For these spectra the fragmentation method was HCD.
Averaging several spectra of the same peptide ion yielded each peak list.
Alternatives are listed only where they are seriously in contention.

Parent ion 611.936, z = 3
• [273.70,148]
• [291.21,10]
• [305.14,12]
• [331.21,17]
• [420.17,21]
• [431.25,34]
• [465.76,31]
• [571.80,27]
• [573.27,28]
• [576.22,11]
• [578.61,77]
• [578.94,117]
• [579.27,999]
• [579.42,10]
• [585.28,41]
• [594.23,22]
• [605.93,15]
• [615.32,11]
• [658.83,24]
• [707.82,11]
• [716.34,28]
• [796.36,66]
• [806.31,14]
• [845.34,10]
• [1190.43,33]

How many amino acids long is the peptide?
13 residues long.

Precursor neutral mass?
The calculation (m/z − 1.00728) × 3 returns 1832.786 Da.

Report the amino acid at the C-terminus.
K, lysine.

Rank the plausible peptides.
(+144.10)-C(+57.02)DSSPDS(+79.97)AEDVRK(+144.10)
Probability correct: 99%
Other contenders: none found

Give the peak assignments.
y_1 at 291.21, y_3 2+ at 273.70, y_4 2+ at 331.21, y_6 2+ at 431.25, y_11 2+ at 707.82, b_1 at 305.14, b_2 at 420.17, b_4 at 594.23, b_6 at 806.31, y_7-H3PO4 2+ at 465.76, y_9-H3PO4 2+ at 571.80, y_10-H3PO4 2+ at 615.32, y_11-H3PO4 2+ at 658.83, y_12-H3PO4 2+ at 716.34, b_4-H2O at 576.22, b_10-H3PO4 at 1190.43, prec-H3PO4 3+ at 579.27, prec-H2O 3+ at 605.93

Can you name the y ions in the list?
y1, y3, y4, y6 and y11.

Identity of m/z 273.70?
The annotation at m/z 273.70 is y_3 2+, which stands for the last 3 residues (VRK), charge 2+.

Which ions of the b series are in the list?
b1, b2, b4 and b6.